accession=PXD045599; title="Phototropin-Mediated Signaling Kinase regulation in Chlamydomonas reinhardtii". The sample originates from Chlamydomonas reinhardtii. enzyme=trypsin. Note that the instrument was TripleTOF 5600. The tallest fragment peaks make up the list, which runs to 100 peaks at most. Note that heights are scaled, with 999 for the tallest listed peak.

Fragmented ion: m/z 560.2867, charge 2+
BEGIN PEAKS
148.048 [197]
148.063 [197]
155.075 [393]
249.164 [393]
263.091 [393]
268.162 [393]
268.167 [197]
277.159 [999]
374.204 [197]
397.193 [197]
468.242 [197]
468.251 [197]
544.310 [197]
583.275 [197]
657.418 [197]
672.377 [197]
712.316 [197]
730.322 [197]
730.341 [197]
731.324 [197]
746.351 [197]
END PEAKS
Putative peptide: LYIPGLEADE (fair)
Ions assigned: 249.16 -> a2 | 263.09 -> y2 | 268.17 -> internal-IPG | 277.16 -> b2 | 468.24 -> internal-PGLEA | 544.31 -> b5 | 583.28 -> internal-PGLEAD | 712.32 -> y7-H2O | 730.32 -> y7